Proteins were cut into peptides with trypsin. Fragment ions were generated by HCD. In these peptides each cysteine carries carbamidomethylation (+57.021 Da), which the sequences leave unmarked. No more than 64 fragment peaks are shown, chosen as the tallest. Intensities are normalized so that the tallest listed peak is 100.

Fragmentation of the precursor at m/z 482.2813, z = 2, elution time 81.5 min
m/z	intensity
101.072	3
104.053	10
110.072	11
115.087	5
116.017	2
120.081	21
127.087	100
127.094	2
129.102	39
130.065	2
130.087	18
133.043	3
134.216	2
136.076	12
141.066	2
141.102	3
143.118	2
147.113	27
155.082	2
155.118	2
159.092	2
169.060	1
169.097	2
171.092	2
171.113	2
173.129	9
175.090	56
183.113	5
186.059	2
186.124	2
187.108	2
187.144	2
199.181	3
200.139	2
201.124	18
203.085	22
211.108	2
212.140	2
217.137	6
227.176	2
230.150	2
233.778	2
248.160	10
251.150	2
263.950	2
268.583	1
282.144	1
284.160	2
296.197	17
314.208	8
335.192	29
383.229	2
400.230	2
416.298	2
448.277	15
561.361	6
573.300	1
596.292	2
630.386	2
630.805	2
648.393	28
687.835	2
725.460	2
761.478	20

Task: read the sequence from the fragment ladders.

For the precursor at m/z 482.2813 in charge state 2+, the neutral mass is 962.548 Da.

From a start of water plus a proton (19.018), the y ions read from the C-terminal end:
y1 147.113: +128.095 = K
y2 248.160: +101.047 = T
y3 335.192: +87.032 = S
y4 448.277: +113.085 = L/I
y5 561.361: +113.084 = L/I
y6 648.393: +87.032 = S
y7 761.478: +113.085 = L/I
Last y ion to whole peptide (MH+): 202.08 = maybe A + M, or D + S, or T + T; order not shown

Partial sequence: [202.08 Da]LSLLSTK. L stands for leucine or isoleucine, which have the same mass.

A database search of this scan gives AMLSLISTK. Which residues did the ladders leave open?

- AM: calculated 202.078, observed 202.08
The peptide's calculated mass is 962.547 Da.

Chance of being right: 99%
Peak identities: 175.090 = a2, 129.102 = y1-H2O, 335.192 = y3, 648.393 = y6, 147.113 = y1, 203.085 = b2, 761.478 = y7, 201.124 = internal LS, 130.087 = y1-NH3, 296.197 = internal LSL-H2O, 448.277 = y4, 248.160 = y2, 104.053 = immonium M, 173.129 = internal LS-CO, 314.208 = internal LSL, 561.361 = y5, 183.113 = internal LS-H2O, 199.181 = internal LI-CO, 230.150 = y2-H2O, 227.176 = internal LI, 630.386 = y6-H2O